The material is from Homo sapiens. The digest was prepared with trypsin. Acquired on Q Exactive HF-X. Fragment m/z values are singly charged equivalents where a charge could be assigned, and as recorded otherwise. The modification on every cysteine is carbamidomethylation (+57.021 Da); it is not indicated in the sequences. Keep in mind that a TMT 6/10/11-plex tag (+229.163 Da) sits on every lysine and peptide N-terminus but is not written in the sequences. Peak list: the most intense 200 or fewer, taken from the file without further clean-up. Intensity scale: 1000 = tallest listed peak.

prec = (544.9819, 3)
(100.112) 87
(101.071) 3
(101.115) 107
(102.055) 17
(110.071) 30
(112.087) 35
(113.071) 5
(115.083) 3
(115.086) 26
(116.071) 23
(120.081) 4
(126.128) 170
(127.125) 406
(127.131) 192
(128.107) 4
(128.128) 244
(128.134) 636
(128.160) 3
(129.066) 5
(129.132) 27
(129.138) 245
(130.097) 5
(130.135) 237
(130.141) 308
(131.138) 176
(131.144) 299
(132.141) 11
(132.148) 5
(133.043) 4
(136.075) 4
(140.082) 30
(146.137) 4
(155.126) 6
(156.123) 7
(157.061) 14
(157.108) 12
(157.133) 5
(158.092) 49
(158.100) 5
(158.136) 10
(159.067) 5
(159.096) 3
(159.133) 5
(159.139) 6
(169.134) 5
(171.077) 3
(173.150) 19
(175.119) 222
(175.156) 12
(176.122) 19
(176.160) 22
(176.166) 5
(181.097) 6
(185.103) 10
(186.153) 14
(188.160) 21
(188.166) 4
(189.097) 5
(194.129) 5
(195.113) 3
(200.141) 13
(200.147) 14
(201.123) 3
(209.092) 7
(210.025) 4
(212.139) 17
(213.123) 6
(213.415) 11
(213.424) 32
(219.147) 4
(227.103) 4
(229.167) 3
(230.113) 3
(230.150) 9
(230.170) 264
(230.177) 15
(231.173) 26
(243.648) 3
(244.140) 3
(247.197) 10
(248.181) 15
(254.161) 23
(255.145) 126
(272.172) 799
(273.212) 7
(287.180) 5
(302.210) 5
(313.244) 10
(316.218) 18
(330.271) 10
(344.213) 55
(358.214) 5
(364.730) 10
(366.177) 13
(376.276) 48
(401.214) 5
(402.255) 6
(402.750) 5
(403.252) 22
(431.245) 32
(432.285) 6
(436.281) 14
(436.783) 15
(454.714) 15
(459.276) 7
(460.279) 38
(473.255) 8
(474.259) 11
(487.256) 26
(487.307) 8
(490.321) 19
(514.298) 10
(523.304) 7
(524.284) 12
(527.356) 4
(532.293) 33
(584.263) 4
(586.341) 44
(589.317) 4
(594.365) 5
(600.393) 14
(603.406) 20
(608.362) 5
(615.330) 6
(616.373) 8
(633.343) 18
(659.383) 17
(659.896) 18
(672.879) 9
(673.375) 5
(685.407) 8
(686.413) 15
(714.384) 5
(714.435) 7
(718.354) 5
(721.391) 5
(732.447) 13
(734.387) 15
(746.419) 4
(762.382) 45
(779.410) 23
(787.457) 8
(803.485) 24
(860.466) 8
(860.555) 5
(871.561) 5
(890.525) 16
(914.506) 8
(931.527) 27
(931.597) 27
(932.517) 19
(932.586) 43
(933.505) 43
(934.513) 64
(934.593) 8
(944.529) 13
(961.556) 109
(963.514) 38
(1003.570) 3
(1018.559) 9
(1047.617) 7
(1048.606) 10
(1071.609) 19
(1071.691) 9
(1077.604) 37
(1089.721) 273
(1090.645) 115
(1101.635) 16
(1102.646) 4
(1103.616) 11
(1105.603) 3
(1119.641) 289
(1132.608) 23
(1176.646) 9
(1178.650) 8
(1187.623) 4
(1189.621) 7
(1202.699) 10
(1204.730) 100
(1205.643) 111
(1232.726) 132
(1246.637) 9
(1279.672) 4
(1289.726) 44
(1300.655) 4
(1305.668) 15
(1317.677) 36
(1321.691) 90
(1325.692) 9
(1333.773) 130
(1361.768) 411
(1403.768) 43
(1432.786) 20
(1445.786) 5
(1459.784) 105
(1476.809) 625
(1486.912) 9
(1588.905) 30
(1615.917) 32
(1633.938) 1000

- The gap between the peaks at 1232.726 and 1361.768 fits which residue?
  Gap: 129.042 | Match: glutamate (E) | Residue mass: 129.043

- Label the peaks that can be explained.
  y1 +R 175.119; y2 +P 272.172; y3 +E 401.214; y4 +I 514.298; y5 +K 871.561; y5++ 436.281; y8 +TTE 1202.699; y9 +S 1289.726; b1 +N 344.213; b2 +S 431.245; b3 +T 532.293; b4 +T 633.343; b5 +E 762.382; b6 +K 1119.641; b7 +I 1232.726; b8 +E 1361.768; y1-H2O 157.108; y1-NH3 158.092; y2-H2O 254.161; y2-NH3 255.145; b4-H2O 615.330; b8-NH3++ 672.879; a1 316.218; a2 403.252; a5 734.387; a7 1204.730; a8 1333.773; int EKI 600.393; imm. E 102.055; imm. R-NH3 112.087; whole tag 230.170; tag reporter 126.128; tag reporter 127.125; tag reporter 127.131; tag reporter 128.128; tag reporter 128.134; tag reporter 129.132; tag reporter 129.138; tag reporter 130.135; tag reporter 130.141; tag reporter 131.138; tag reporter 131.144; tag reporter 13C 132.141; tag reporter 13C 132.148; y1 13C 176.122; whole tag 13C 231.173; y5++ 13C 436.783; b8-NH3++ 13C 673.375

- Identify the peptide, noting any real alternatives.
  NSTTEKIEPR (prob. 0.99)

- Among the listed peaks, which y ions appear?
  y1, y2, y3, y4, y5, y8 and y9.

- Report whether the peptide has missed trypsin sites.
  Number missed: 1, directly after K6.